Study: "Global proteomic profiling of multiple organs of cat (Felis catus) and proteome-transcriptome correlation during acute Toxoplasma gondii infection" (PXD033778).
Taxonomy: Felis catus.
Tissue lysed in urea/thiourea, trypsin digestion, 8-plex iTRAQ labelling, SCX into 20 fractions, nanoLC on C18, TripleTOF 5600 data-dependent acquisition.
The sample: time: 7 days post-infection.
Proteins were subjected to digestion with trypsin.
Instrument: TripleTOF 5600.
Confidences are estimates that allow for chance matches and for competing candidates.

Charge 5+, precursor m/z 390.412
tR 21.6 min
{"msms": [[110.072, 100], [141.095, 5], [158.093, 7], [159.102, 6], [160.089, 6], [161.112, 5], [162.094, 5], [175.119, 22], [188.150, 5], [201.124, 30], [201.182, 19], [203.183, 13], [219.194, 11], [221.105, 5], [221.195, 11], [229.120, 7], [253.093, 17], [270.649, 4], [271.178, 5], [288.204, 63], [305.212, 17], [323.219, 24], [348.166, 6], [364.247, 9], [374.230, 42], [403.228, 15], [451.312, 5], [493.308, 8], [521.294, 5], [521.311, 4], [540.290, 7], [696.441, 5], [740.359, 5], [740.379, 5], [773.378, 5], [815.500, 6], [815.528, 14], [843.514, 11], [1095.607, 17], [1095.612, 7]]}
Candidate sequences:
#1 (+304.21)-SFLVWVNEEDHLR (prob. 0.85)
Mods: an iTRAQ 8-plex tag on the N-terminus
Elemental formula: C82[13C]7H134N23[15N]O25
Explained intensity: 42%
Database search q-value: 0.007
Protein: Creatine kinase M-type (CKB, A0ABI7XVN2)
Location: 270-282
Observed mass: 1947.024 Da
Order taken from the database: S1-E9, D10-H11
Identified fragments: 175.119 y(1) +R | 288.204 y(2) +L | 540.290 y(4) +DH | 270.649 y(4) 2+ | 158.093 y(1)-NH3 | 271.178 y(2)-NH3 | 521.311 b(2)-H2O | 364.247 a(1) | 110.072 immonium H | 305.212 intact tag